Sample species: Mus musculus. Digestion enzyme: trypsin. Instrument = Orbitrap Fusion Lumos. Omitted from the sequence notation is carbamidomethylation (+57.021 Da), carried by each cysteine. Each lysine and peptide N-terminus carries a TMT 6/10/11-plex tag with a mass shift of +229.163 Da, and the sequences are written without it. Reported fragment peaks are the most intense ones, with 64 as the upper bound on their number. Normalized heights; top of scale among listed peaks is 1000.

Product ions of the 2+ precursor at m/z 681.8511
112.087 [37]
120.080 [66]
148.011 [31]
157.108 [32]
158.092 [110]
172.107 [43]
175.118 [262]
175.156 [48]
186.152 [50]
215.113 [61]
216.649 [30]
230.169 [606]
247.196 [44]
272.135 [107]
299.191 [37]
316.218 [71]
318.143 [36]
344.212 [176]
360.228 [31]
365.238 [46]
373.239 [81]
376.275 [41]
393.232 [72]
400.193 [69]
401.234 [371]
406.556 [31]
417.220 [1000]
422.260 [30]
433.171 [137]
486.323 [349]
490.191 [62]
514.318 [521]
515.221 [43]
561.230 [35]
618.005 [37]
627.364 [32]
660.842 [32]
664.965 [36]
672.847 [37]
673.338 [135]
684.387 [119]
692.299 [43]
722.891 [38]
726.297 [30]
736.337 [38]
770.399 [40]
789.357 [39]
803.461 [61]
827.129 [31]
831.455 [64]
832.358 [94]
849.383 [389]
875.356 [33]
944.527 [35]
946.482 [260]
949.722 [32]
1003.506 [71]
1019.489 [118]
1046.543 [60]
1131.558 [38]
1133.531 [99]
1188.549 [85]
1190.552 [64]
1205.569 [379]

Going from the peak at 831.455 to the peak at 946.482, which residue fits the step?
The difference is 115.027, which corresponds to aspartate (D), residue mass 115.027.

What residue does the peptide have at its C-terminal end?
Arginine, written R.

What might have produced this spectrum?
* NGLP[Oxidation]GFDGAGGR: 90%

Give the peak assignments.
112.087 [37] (R-NH3 immonium)
120.080 [66] (F immonium)
148.011 [31] (none)
157.108 [32] (y1-H2O)
158.092 [110] (y1-NH3)
172.107 [43] (none)
175.118 [262] (y1)
175.156 [48] (none)
186.152 [50] (none)
215.113 [61] (y2-NH3)
216.649 [30] (none)
230.169 [606] (tag ion)
247.196 [44] (none)
272.135 [107] (y3-NH3)
299.191 [37] (none)
316.218 [71] (a1)
318.143 [36] (internal-P[Oxidation]GF)
344.212 [176] (b1)
360.228 [31] (none)
365.238 [46] (none)
373.239 [81] (a2)
376.275 [41] (none)
393.232 [72] (none)
400.193 [69] (y5-NH3)
401.234 [371] (b2)
406.556 [31] (none)
417.220 [1000] (y5)
422.260 [30] (none)
433.171 [137] (internal-P[Oxidation]GFD)
486.323 [349] (a3)
490.191 [62] (internal-P[Oxidation]GFDG)
514.318 [521] (b3)
515.221 [43] (y6-NH3)
561.230 [35] (internal-P[Oxidation]GFDGA)
618.005 [37] (none)
627.364 [32] (b4)
660.842 [32] (none)
664.965 [36] (none)
672.847 [37] (precursor-H2O^2)
673.338 [135] (precursor-NH3^2)
684.387 [119] (b5)
692.299 [43] (none)
722.891 [38] (none)
726.297 [30] (none)
736.337 [38] (y8)
770.399 [40] (none)
789.357 [39] (none)
803.461 [61] (a6)
827.129 [31] (none)
831.455 [64] (b6)
832.358 [94] (y9-NH3)
849.383 [389] (y9)
875.356 [33] (none)
944.527 [35] (none)
946.482 [260] (b7)
949.722 [32] (none)
1003.506 [71] (b8)
1019.489 [118] (y11)
1046.543 [60] (none)
1131.558 [38] (b10)
1133.531 [99] (none)
1188.549 [85] (none)
1190.552 [64] (none)
1205.569 [379] (none)

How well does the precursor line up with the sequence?
The error is -1.0 ppm relative to the theoretical m/z of 681.8518.

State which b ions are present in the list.
b1, b2, b3, b4, b5, b6, b7, b8 and b10.

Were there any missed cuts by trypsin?
Zero missed sites.